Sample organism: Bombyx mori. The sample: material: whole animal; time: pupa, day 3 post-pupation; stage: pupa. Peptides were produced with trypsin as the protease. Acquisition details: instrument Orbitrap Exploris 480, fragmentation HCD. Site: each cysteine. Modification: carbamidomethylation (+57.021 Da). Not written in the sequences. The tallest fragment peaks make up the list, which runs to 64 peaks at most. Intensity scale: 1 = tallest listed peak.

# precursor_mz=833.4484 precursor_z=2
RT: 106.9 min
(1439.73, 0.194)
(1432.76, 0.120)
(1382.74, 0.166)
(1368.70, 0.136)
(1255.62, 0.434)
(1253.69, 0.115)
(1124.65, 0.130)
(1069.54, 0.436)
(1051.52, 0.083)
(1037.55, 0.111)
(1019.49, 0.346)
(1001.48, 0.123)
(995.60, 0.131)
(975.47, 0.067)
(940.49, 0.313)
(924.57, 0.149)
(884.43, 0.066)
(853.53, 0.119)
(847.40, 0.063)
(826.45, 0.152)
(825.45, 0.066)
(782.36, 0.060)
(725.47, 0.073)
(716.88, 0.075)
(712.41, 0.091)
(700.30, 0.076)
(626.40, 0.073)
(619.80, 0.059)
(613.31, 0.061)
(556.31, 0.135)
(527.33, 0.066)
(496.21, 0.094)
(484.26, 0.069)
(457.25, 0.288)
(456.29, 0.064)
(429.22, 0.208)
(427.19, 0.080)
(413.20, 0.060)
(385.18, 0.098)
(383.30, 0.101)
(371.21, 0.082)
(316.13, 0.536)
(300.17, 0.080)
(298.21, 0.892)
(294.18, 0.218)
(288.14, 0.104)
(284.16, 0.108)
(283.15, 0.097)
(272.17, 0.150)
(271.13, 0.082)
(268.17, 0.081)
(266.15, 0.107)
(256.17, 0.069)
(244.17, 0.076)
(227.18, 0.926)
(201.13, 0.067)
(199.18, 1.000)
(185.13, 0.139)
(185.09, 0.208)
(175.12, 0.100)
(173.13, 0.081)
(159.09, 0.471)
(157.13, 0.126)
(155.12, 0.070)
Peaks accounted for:
175.12,y1 +R
272.17,y2 +P
456.29,y4 +AL
527.33,y5 +A
626.40,y6 +V
725.47,y7 +V
853.53,y8 +Q
924.57,y9 +A
995.60,y10 +A
1124.65,y11 +E
1253.69,y12 +E
1382.74,y13 +E
284.16,b2 +[Acetyl]-IQ
413.20,b3 +E
266.15,b2-H2O
256.17,a2
Peptide: [Acetyl]-IQEEEAAQVVAALPR
Assignment confidence: possible, 40%
Competing matches: another sequence or form [possible, 60%]
Observed mass: 1664.882 Da